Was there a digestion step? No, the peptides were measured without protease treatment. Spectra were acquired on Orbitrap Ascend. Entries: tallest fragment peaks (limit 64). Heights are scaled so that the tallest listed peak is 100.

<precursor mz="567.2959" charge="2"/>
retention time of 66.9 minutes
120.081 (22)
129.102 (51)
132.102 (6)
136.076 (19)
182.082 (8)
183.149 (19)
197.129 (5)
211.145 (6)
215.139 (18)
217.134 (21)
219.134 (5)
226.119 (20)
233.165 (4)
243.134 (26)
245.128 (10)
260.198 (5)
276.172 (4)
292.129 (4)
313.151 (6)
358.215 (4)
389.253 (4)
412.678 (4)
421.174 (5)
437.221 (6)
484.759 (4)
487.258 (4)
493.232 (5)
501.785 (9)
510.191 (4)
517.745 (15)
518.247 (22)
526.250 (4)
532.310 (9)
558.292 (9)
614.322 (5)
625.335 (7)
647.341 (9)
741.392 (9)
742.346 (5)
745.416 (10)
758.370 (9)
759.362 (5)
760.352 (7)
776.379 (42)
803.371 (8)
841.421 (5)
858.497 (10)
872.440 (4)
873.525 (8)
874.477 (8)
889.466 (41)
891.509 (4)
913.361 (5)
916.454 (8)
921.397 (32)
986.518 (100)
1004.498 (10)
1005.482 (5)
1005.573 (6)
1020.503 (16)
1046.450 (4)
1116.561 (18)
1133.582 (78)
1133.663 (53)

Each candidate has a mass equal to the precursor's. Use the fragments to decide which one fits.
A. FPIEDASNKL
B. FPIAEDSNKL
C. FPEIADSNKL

FPIEDASNKL, listed as A. Totals of matched b and y ions: 11 for A, 9 for B and 9 for C.

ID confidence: 99%
Annotation: 120.081: immonium F | 132.102: y1 | 217.134: a2 | 245.128: b2 | 260.198: y2 | 358.215: b3 | 484.759: y9-H2O(2+) | 487.258: b4 | 493.232: b9-NH3(2+) | 526.250: internal PIEDA | 532.310: y5 | 558.292: prec-H2O(2+) | 647.341: y6 | 742.346: b7-H2O | 758.370: y7-H2O | 760.352: b7 | 776.379: y7 | 872.440: y8-NH3 | 889.466: y8 | 986.518: y9 | 1133.582: prec